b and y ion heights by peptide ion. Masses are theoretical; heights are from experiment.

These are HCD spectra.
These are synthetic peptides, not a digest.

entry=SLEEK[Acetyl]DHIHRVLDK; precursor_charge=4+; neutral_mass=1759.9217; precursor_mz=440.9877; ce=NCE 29
mass/charge,I,ion
1017.595,30,y8+
880.536,120,y7+
780.910,280,y12++
767.452,420,y6+
716.389,549,y11++
651.867,949,y10++
630.393,180,y5+
566.815,959,y9++
558.637,90,y13+++
520.943,280,y12+++
477.928,300,y11+++
474.292,120,y4+
440.772,529,y7++
434.914,450,y10+++
384.230,629,y6++
378.212,10,y9+++
375.224,190,y3+
339.870,50,y8+++
330.166,30,b3+
315.700,180,y5++
262.140,340,y2+
201.123,989,b2+
147.113,999,y1+
END

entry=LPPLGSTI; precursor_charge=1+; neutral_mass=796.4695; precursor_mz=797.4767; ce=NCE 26
mass/charge,I,ion
684.393,999,y7+
666.382,220,b7+
587.340,440,y6+
565.334,160,b6+
478.302,180,b5+
421.281,180,b4+
308.197,120,b3+
211.144,240,b2+
END

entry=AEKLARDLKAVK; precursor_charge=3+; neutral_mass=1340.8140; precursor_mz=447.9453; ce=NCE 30
mass/charge,I,ion
1025.610,20,b9+
1013.647,10,y9+
897.515,30,b8+
784.431,50,b7+
673.424,10,y6+
635.896,250,y11++
598.362,160,b11++
571.374,999,y10++
558.397,30,y5+
548.827,250,b10++
513.303,140,b5+
507.327,480,y9++
450.785,150,y8++
445.313,40,y4+
415.266,20,y7++
392.719,30,b7++
335.206,20,b6++
329.182,20,b3+
317.218,80,y3+
279.702,90,y5++
246.181,80,y2+
201.087,220,b2+
147.113,270,y1+
END

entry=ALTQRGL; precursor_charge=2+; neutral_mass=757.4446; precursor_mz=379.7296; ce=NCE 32
mass/charge,I,ion
687.415,60,y6+
574.331,999,y5+
473.283,220,y4+
414.235,60,b4+
345.224,60,y3+
287.669,20,y5++
189.123,20,y2+
185.128,110,b2+
132.102,10,y1+
END

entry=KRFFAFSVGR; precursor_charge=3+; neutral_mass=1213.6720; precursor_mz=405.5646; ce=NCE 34
mass/charge,I,ion
797.446,10,b6+
650.377,120,b5+
636.346,50,y6+
579.340,60,b4+
565.309,280,y5+
543.796,30,y9++
432.272,30,b3+
418.241,999,y4+
399.227,20,b6++
331.209,340,y3+
325.692,40,b5++
290.174,30,b4++
285.203,30,b2+
283.158,20,y5++
232.140,300,y2+
216.640,20,b3++
209.624,20,y4++
175.119,300,y1+
166.108,10,y3++
END

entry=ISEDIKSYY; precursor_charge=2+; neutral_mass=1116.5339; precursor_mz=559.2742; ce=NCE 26
mass/charge,I,ion
1004.457,999,y8+
936.467,170,b8+
917.425,569,y7+
788.383,260,y6+
773.404,40,b7+
686.372,10,b6+
673.356,150,y5+
560.271,190,y4+
558.277,30,b5+
502.732,50,y8++
459.216,20,y7++
445.193,150,b4+
345.145,50,y2+
330.166,20,b3+
201.123,390,b2+
182.081,290,y1+
END

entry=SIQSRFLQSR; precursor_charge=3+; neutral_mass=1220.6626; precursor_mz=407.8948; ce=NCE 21
mass/charge,I,ion
567.823,20,y9++
511.281,999,y8++
447.251,130,y7++
390.210,20,y3+
201.123,70,b2+
END

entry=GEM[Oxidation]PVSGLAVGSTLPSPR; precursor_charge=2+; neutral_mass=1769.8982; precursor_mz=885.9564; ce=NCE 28
mass/charge,I,ion
1437.806,786,y15+
1340.753,82,y14+
1315.656,33,b14+
1241.685,999,y13+
1154.653,655,y12+
1097.631,180,y11+
984.547,819,y10+
957.471,147,b10+
913.510,524,y9+
858.403,197,b9+
814.442,982,y8+
792.924,246,y16++
787.365,180,b8+
757.420,180,y7+
719.407,688,y15++
674.281,33,b7+
670.388,115,y6+
617.260,147,b6+
569.341,131,y5+
530.228,246,b5+
457.259,115,y9++
456.257,770,y4+
431.159,82,b4+
359.204,33,y3+
334.107,737,b3+
272.172,82,y2+
187.071,147,b2+
END

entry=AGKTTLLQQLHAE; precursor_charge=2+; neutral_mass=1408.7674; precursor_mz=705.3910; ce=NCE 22
mass/charge,I,ion
1153.621,421,y10+
1054.625,210,b10+
1052.573,315,y9+
951.526,263,y8+
838.442,631,y7+
813.483,158,b8+
725.358,473,y6+
685.424,421,b7+
669.872,263,y12++
641.362,368,y11++
631.864,999,b12++
597.299,210,y5+
596.346,841,b11++
572.340,421,b6+
469.241,158,y4+
459.256,158,b5+
358.208,263,b4+
356.156,473,y3+
257.161,263,b3+
219.098,53,y2+
148.060,421,y1+
END

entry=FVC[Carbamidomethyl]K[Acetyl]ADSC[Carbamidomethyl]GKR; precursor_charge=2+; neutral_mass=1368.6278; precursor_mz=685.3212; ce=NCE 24
mass/charge,I,ion
1195.523,20,b10+
1123.498,340,y9+
963.468,180,y8+
793.362,290,y7+
763.344,150,b6+
722.325,200,y6+
648.317,50,b5+
611.787,150,y10++
607.298,230,y5+
577.280,60,b4+
562.253,999,y9++
520.266,40,y4+
407.175,90,b3+
360.235,20,y3+
247.144,110,b2+
175.119,90,y1+
END

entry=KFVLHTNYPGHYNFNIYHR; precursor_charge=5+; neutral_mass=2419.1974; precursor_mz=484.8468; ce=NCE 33
mass/charge,I,ion
1157.610,10,b10+
1126.543,50,y8+
1003.536,30,b8+
963.480,70,y7+
898.419,30,y14++
859.926,30,b14++
849.437,80,y6+
790.873,20,y12++
786.391,50,b13++
729.370,30,b12++
709.342,110,y11++
702.368,130,y5+
647.838,60,b11++
632.305,50,y9++
625.382,20,b5+
588.325,200,y4+
579.309,50,b10++
573.619,20,b14+++
563.775,30,y8++
524.597,140,b13+++
502.272,30,b8++
488.323,50,b4+
486.582,10,b12+++
482.243,20,y7++
475.241,999,y3+
473.230,30,y11+++
432.228,50,b11+++
420.740,60,b7++
375.239,30,b3+
312.178,659,y2+
294.666,30,y4++
238.124,90,y3++
175.119,430,y1+
156.593,50,y2++
END

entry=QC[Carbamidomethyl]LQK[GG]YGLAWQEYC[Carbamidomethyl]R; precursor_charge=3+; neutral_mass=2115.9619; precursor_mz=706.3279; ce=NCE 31
mass/charge,I,ion
1345.599,70,y10+
1182.536,220,y9+
1176.583,40,b9+
1125.515,90,y8+
1105.546,20,b8+
1012.431,589,y7+
992.462,20,b7+
941.393,889,y6+
935.440,20,b6+
914.944,10,y13++
794.372,60,y11++
772.377,30,b5+
755.314,999,y5+
627.255,679,y4+
588.795,10,b9++
563.261,10,y8++
553.277,20,b8++
498.213,360,y3+
496.735,10,b7++
471.200,100,y6++
402.181,160,b3+
378.161,20,y5++
335.150,120,y2+
289.096,170,b2+
249.610,10,y3++
175.119,130,y1+
END

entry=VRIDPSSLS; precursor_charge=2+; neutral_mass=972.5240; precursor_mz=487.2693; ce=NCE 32
mass/charge,I,ion
868.489,100,b8+
755.405,999,b7+
668.373,170,b6+
581.341,50,b5+
490.251,10,y5+
484.288,769,b4+
378.206,20,b7++
369.261,20,b3+
291.174,30,b5++
256.177,30,b2+
242.648,10,b4++
219.134,130,y2+
106.050,170,y1+
END